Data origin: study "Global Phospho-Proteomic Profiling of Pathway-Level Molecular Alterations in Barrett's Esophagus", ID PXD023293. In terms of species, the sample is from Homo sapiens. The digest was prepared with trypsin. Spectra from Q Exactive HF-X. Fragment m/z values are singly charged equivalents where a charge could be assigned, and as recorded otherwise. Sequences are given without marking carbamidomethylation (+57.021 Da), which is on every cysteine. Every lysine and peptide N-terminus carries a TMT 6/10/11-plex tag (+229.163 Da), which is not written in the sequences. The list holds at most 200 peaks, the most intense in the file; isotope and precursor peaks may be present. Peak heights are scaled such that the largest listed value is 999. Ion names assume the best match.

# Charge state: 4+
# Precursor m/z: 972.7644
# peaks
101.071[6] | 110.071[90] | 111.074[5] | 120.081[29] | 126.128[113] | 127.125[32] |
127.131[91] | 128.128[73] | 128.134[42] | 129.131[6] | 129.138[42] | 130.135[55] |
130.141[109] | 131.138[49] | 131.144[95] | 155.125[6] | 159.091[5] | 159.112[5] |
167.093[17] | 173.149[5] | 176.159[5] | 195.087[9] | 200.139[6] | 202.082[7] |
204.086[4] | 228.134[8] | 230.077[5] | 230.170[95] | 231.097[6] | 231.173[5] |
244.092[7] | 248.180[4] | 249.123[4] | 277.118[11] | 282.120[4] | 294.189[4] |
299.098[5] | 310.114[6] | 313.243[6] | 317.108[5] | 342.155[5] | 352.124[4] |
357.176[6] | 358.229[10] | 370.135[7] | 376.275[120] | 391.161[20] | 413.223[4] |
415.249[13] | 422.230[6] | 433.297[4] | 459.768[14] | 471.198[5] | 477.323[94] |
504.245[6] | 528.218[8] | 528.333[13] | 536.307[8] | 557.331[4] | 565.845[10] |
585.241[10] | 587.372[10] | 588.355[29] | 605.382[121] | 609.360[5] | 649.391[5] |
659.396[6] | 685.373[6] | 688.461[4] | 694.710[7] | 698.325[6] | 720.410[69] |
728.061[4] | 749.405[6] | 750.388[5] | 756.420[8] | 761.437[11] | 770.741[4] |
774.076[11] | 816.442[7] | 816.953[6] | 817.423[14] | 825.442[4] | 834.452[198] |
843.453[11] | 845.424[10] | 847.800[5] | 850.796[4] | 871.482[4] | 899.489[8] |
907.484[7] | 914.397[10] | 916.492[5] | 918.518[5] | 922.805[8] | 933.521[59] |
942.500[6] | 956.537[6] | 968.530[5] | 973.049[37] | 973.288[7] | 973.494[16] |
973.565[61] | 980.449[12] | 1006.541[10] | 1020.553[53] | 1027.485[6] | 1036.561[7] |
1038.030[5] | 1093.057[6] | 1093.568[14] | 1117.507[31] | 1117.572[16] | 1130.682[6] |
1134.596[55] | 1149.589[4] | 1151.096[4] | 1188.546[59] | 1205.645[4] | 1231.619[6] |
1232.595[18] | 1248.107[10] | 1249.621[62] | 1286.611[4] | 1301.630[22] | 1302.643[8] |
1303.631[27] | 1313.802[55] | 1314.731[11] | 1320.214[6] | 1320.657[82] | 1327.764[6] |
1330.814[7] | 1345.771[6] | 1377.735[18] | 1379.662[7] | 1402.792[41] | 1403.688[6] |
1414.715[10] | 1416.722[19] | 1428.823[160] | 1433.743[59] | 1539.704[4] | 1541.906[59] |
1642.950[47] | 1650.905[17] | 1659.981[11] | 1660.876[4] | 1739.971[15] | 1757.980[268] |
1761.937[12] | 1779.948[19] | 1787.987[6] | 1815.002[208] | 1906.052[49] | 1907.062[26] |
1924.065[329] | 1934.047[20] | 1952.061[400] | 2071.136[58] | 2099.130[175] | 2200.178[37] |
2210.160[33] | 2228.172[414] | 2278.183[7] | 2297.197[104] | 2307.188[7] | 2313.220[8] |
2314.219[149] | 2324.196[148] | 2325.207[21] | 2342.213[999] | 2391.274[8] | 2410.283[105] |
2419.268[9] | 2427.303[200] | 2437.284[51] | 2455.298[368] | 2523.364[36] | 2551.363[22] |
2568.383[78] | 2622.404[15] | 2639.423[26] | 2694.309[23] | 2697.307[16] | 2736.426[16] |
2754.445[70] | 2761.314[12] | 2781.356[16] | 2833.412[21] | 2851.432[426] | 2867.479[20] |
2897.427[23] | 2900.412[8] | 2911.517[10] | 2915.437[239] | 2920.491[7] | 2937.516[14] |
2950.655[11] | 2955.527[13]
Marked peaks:
| m/z | ion |
|---|---|
| 376.275 | y1 |
| 477.323 | y2 |
| 605.382 | y3 |
| 720.410 | y4 |
| 834.452 | y5 |
| 933.521 | y6 |
| 1020.553 | y7 |
| 1134.596 | y8 |
| 1249.621 | y9 |
| 1320.657 | y10 |
| 1433.743 | y11 |
| 1660.876 | y13 |
| 415.249 | b2 |
| 528.333 | b3 |
| 756.420 | b5 |
| 843.453 | b6 |
| 956.537 | b7 |
| 1313.802 | b8 |
| 1428.823 | b9 |
| 1541.906 | b10 |
| 1642.950 | b11 |
| 1757.980 | b12 |
| 1815.002 | b13 |
| 1952.061 | b14 |
| 2099.130 | b15 |
| 2228.172 | b16 |
| 2342.213 | b17 |
| 2455.298 | b18 |
| 2568.383 | b19 |
| 2639.423 | b20 |
| 1320.214 | b20 2+ |
| 2754.445 | b21 |
| 1377.735 | b21 2+ |
| 2955.527 | b23 |
| 587.372 | y3-H2O |
| 588.355 | y3-NH3 |
| 294.189 | y3-H2O 2+ |
| 816.442 | y5-H2O |
| 817.423 | y5-NH3 |
| 916.492 | y6-NH3 |
| 1117.572 | y8-NH3 |
| 1231.619 | y9-H2O |
| 1232.595 | y9-NH3 |
| 1303.631 | y10-NH3 |
| 1416.722 | y11-NH3 |
| 825.442 | b6-H2O |
| 1739.971 | b12-H2O |
| 899.489 | b13-NH3 2+ |
| 1934.047 | b14-H2O |
| 2210.160 | b16-H2O |
| 2324.196 | b17-H2O |
| 2437.284 | b18-H2O |
| 2551.363 | b19-NH3 |
| 2622.404 | b20-NH3 |
| 2736.426 | b21-H2O |
| 2937.516 | b23-H2O |
| 1924.065 | a14 |
| 2071.136 | a15 |
| 2200.178 | a16 |
| 2314.219 | a17 |
| 2427.303 | a18 |
| 167.093 | internal-GH-CO |
| 195.087 | internal-GH |
| 200.139 | internal-IN-CO |
| 202.082 | internal-NS |
| 228.134 | internal-IN |
| 230.077 | internal-DN |
| 244.092 | internal-EN |
| 249.123 | internal-FE-CO |
| 277.118 | internal-FE |
| 299.098 | internal-DNS-H2O |
| 310.114 | internal-DGH |
| 317.108 | internal-DNS |
| 342.155 | internal-GHF |
| 357.176 | internal-ENI |
| 391.161 | internal-FEN |
| 471.198 | internal-GHFE |
| 504.245 | internal-FENI |
| 528.218 | internal-HFEN |
| 101.071 | imm. Q |
| 110.071 | imm. H |
| 120.081 | imm. F |
| 230.170 | tag ion |
| 126.128 | tag reporter |
| 127.125 | tag reporter |
| 127.131 | tag reporter |
| 128.128 | tag reporter |
| 128.134 | tag reporter |
| 129.131 | tag reporter |
| 129.138 | tag reporter |
| 130.135 | tag reporter |
| 130.141 | tag reporter |
| 131.138 | tag reporter |
| 131.144 | tag reporter |
| 111.074 | imm. H isotope |
| 231.173 | tag ion isotope |
| 2325.207 | b17-H2O isotope |
Candidate: GQINNSIKDLTDGHFENILADNSVNDQTK, 0.99
Modified residues: only the fixed ones; Theoretical neutral mass: 3887.0270 Da; Precursor mass error: +0.4 ppm; Measured neutral mass: 3887.028 Da; Order not shown by the fragments: G1-Q2